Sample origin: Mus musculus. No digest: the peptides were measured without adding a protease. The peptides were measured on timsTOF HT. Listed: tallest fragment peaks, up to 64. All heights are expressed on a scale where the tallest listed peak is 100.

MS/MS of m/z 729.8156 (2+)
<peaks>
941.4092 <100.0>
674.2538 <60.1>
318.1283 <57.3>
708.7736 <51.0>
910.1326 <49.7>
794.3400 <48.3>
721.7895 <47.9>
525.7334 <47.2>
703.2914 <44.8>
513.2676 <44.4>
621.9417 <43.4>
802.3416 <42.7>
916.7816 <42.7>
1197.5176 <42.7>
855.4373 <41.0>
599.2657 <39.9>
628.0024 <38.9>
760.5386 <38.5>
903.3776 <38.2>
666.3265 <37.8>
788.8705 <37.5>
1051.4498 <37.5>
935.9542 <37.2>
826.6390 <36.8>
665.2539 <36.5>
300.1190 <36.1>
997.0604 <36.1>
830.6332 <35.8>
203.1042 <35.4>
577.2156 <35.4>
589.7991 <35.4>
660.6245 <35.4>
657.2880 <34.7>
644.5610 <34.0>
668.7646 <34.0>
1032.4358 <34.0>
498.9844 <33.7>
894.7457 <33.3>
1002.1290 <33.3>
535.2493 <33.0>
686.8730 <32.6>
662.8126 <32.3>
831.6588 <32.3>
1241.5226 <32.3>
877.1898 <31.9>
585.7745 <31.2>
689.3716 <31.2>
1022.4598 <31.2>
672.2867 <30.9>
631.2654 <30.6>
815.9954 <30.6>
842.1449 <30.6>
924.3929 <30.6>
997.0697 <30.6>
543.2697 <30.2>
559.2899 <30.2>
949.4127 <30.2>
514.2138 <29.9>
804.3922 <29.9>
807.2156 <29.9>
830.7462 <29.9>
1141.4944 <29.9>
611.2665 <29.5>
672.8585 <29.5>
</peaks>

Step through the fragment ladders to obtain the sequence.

Precursor m/z 729.8156, charge 2+, neutral mass 1457.617 Da.

Starting from water plus a proton (19.018), the y series reads from the C-terminus:
y ion 657.2880: +638.2702 = a stretch of undetermined residues
y ion 794.3400: +137.0520 = H
y ion 941.4092: +147.0692 = F
y ion 1141.4944: +200.0852 = a gap that may be A + E (this step gives no order)
MH+ - last y ion: 317.13 = a gap that may be M + W (this step gives no order)

The b-ion series, read from the N-terminus, with a start of 1.007 (one proton):
b2 203.1042: +202.0969 = a gap that may be A + M, or C + V, or T + T (this step gives no order)
b3 318.1283: +115.0241 = D
b ion 802.3416: +484.2133 = a stretch of undetermined residues
b ion 903.3776: +101.0360 = T
b ion 1197.5176: +294.1400 = a mass that would fit F + F
Delta (MH+ - H2O - last b): 243.10 = a gap that may be D + Q, or E + N, or G + W (this step gives no order)

Together the steps give <gap 202.0969>D<gap 200.0852>FHT<gap 294.1400><gap 243.10>, with each open stretch written as its mass.

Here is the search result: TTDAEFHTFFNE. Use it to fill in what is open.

202.0969: TT, 202.095 by calculation
200.0852: AE, 200.080 by calculation
294.1400: FF, 294.137 by calculation
243.10: NE, 243.086 by calculation
Calculated mass 1457.610 Da; observed 1457.617 Da.

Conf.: 0.99
Identified fragments: y7 941.4092, b3 318.1283, y6 794.3400, b9 2+ 525.7334, b7 802.3416, b10 1197.5176, b10 2+ 599.2657, b8 903.3776, b3-H2O 300.1190, b2 203.1042, y5 657.2880, b9-H2O 1032.4358, y7-NH3 924.3929, y9 1141.4944